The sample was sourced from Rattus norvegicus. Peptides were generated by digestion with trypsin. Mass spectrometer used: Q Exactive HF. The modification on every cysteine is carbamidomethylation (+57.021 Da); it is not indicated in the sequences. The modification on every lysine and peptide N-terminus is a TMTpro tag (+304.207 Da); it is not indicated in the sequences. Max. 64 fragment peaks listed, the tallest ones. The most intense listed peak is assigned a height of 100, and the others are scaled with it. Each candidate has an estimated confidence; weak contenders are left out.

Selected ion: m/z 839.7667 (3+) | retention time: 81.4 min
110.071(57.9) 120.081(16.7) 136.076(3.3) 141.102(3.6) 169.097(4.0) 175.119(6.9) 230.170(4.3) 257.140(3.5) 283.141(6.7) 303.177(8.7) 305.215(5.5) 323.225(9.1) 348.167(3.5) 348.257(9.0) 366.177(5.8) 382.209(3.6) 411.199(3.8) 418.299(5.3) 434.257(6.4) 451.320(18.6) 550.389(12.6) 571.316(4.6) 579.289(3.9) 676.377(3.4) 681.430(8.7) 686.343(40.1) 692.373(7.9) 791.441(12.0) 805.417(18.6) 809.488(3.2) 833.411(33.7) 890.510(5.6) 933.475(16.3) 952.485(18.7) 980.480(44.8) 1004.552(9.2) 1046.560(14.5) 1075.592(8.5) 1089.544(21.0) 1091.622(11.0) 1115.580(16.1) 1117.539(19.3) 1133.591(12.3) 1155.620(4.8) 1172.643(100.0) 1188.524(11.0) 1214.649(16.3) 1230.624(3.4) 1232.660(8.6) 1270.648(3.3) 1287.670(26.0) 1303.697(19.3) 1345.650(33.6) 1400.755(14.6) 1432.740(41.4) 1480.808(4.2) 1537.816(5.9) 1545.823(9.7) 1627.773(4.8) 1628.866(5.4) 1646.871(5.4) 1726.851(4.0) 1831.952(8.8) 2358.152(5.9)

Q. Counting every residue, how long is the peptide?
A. Residue count: 18.

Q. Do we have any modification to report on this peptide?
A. No.

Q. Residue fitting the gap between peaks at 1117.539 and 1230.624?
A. Gap: 113.085 | Match: leucine or isoleucine (L/I) | Residue mass: 113.084

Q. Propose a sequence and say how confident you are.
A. EHDFFHLDPANVVLFEQR
Estimated probability: 99%
Other contenders: none close

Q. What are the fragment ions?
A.
m/z 1172.64: y10
m/z 110.07: immonium H
m/z 980.48: b5
m/z 686.34: b3
m/z 833.41: b4
m/z 1345.65: b8
m/z 1287.67: y11
m/z 1089.54: a6
m/z 1117.54: b6
m/z 952.49: a5
m/z 805.42: a4
m/z 120.08: immonium F
m/z 1400.76: y12
m/z 791.44: y6
m/z 1004.55: y8
m/z 1831.95: y15
m/z 303.18: y2
m/z 1075.59: y9
m/z 692.37: y5
m/z 175.12: y1
m/z 283.14: internal PAN
m/z 434.26: b1
m/z 1537.82: y13
m/z 366.18: internal HLD
m/z 890.51: y7
m/z 305.22: whole tag
m/z 1627.77: b11
m/z 1155.62: y10-NH3
m/z 571.32: b2
m/z 1726.85: b12
m/z 169.10: internal PA
m/z 579.29: y4
m/z 382.21: internal PANV
m/z 141.10: internal PA-CO
m/z 1230.62: b7
m/z 1270.65: y11-NH3

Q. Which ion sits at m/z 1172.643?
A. The signal at m/z 1172.643 corresponds to y10, namely the last 10 residues (PANVVLFEQR), charge 1+.

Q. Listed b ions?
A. b1, b2, b3, b4, b5, b6, b7, b8, b11 and b12.

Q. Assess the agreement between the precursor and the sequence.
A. Calc. m/z 839.7664, error +0.4 ppm.